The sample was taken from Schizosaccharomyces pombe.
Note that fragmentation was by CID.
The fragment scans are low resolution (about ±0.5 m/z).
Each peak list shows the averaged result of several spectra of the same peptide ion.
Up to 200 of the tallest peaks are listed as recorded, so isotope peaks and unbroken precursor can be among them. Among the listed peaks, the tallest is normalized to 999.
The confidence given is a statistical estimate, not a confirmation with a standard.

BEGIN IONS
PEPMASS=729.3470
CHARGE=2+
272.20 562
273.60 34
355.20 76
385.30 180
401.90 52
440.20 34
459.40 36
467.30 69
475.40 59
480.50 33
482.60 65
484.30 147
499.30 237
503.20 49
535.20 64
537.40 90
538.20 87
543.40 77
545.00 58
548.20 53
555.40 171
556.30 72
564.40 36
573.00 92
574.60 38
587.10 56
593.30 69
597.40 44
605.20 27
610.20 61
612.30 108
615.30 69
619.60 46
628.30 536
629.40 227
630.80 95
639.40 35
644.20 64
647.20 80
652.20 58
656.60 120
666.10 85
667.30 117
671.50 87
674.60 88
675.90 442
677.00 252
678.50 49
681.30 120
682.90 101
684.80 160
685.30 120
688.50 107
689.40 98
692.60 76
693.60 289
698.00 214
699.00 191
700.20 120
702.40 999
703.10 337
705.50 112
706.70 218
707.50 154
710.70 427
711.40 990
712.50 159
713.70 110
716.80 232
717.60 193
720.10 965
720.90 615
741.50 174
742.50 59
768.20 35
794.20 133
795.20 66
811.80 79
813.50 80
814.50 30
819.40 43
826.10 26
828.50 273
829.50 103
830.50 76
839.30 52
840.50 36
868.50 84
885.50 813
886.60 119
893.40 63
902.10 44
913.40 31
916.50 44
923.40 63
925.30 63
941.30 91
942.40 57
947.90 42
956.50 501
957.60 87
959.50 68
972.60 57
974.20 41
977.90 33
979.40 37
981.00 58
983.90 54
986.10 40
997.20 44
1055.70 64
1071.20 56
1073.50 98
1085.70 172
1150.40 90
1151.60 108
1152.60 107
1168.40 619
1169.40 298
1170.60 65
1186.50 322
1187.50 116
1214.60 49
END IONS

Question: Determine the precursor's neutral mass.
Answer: (m/z − 1.00728) × 2 = 1456.679 Da.

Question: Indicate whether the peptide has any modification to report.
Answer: No, none.

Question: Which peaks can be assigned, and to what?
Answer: y2 272.20; y3 385.30; y4 499.30; y5 628.30; y6 741.50; y7 828.50; y8 885.50; y9 956.50; y10 1085.70; y11 1214.60; b9 959.50; b10 1073.50; b11 1186.50; y8-NH3 868.50; b3-H2O 355.20; b6-H2O 612.30; b9-H2O 941.30; p-H2O++ 720.10; y5 iso1 629.40; y6 iso1 742.50; y7 iso1 829.50; y8 iso1 886.60; y9 iso1 957.60; b11 iso1 1187.50

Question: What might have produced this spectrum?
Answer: ENEEAGSLENLPR 99%

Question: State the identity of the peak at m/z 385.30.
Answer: That's y3 at m/z 385.30, in other words the last 3 residues (LPR), charge 1+.

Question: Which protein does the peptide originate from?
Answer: Vacuolar protein sorting-associated protein 53 (vps53, P87129), residues 254 to 266.

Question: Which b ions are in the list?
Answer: b9, b10 and b11.

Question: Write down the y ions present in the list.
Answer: y2, y3, y4, y5, y6, y7, y8, y9, y10 and y11.